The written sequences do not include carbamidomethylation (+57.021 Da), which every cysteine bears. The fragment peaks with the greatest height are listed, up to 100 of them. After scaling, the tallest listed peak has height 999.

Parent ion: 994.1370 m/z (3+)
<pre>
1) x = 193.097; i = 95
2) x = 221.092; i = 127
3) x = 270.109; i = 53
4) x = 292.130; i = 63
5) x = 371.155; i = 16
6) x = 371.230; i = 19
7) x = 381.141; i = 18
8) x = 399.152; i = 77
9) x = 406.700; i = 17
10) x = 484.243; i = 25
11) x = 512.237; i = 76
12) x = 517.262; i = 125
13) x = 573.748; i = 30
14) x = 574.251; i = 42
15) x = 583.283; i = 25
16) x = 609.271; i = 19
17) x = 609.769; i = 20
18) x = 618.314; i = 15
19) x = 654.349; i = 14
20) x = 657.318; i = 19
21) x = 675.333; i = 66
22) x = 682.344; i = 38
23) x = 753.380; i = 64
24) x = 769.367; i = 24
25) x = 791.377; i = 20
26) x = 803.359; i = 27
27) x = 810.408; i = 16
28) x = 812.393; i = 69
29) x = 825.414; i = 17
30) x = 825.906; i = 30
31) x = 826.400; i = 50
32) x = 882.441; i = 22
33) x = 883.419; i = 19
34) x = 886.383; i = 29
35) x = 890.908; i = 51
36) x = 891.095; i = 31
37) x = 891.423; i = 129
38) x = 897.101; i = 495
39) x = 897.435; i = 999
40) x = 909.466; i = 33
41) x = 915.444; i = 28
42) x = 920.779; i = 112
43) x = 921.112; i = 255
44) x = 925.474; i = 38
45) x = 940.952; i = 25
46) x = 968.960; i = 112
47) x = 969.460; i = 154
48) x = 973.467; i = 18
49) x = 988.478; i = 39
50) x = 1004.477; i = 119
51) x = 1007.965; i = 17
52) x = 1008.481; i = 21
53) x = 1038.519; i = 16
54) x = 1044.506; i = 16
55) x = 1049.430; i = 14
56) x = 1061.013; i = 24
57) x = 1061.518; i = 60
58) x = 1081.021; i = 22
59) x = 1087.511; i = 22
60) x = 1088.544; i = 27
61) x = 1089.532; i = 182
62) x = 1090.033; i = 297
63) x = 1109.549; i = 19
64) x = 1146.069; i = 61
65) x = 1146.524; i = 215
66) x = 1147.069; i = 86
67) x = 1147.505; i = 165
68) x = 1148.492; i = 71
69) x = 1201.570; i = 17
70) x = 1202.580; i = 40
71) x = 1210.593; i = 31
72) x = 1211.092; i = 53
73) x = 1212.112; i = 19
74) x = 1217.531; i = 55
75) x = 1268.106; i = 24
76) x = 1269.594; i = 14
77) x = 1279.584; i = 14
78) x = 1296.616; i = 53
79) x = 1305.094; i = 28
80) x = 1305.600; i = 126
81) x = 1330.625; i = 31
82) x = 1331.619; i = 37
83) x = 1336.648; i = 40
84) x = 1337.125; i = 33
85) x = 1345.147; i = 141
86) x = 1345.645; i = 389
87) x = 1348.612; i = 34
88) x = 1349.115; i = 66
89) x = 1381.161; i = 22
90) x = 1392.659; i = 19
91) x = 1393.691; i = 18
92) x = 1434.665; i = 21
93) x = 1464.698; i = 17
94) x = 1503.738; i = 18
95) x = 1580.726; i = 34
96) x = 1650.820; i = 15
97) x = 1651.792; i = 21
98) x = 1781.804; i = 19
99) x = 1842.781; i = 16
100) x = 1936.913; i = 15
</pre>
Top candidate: GYAPGDQ[Deamidated]IGLAGVEASYQNYLHGTPGSEK
Reliability: near certain
Other contenders: none
Calculated monoisotopic mass: 2979.3886 Da; Matched intensity: 72%; Backbone bonds with an ion: 21 of 28; Source protein: Penicillin-binding protein PbpB (pbpB1, A0A0D8FXR8); Residues: 186-214; Organism: Ferrimicrobium acidiphilum; Residues the ladder does not order: G1-Y2, G12-V13, S16-Y17, P25-K29
Assigned peaks: y5 at 517.262; y6 at 618.314; y7 at 675.333; y8 at 812.393; y8^2+ at 406.700; y9 at 925.474; y10 at 1088.544; y11 at 1202.580; y12 at 1330.625; y14 at 1580.726; y15 at 1651.792; y15^2+ at 826.400; y16^2+ at 890.908; y18 at 1936.913; y18^2+ at 968.960; y19^2+ at 1004.477; y20^2+ at 1061.013; y21^2+ at 1089.532; y22^2+ at 1146.069; y23^2+ at 1210.593; y24^2+ at 1268.106; y25^2+ at 1296.616; y26^2+ at 1345.147; y26^3+ at 897.101; y27^3+ at 920.779; b2 at 221.092; b3 at 292.130; b8 at 803.359; b10 at 973.467; b11 at 1044.506; y7-H2O at 657.318; y21-NH3^2+ at 1081.021; y23-H2O^2+ at 1201.570; y26-NH3^2+ at 1336.648; a2 at 193.097; p-NH3^3+ at 988.478; internal-PGD at 270.109; internal-PGSE at 371.155; internal-PGDQ[Deamidated] at 399.152; internal-PGDQ[Deamidated]I at 512.237; y26^3+ isotope at 897.435; y27^3+ isotope at 921.112; y18^2+ isotope at 969.460; y20^2+ isotope at 1061.518; y21^2+ isotope at 1090.033; y23^2+ isotope at 1211.092; y12 isotope at 1331.619; y26^2+ isotope at 1345.645

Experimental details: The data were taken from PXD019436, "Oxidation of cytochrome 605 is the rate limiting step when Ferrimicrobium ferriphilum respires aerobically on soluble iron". Sampled organism(s): Ferrimicrobium acidiphilum DSM 19497. Digestion of the proteins employed trypsin. The mass spectrometer used was Orbitrap Fusion, with HCD as the fragmentation method.